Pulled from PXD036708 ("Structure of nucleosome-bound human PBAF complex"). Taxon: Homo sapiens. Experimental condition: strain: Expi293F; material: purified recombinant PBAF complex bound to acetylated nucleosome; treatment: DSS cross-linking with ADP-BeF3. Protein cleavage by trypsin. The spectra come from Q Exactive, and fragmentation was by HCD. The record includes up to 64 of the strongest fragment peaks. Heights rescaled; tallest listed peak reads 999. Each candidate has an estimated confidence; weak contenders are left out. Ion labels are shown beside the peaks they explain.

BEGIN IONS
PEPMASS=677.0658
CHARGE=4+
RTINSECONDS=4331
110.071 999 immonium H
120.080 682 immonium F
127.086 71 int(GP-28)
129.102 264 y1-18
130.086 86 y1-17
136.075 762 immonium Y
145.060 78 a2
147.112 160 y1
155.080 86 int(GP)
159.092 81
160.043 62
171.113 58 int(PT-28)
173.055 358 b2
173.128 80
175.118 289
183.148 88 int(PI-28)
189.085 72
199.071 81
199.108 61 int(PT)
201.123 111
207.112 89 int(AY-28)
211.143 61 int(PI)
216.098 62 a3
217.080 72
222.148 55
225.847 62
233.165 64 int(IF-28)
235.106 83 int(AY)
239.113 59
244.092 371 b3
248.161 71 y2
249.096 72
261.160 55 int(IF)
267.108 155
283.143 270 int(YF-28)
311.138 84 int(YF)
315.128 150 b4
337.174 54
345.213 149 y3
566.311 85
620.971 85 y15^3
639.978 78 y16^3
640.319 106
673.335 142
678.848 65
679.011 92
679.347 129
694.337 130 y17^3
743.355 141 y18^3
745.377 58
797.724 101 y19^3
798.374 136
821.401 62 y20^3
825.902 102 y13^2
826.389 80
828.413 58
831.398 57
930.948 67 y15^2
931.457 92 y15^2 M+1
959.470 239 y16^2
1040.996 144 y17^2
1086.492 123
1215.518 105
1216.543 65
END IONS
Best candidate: DGAAYFYGPIFIHPEETEH[+57.0215]EPTK (0.20) / DGAAYFYGPIFIH[+57.0215]PEETEHEPTK (0.20) / DGAAYFYGPIFIHPEETEHE[+57.0215]PTK (0.10) / DGAAYFYGPIFIHPEETE[+57.0215]HEPTK (0.10) / something unlisted (0.40)
The site of the modification is ambiguous.
Precursor neutral mass: 2704.234 Da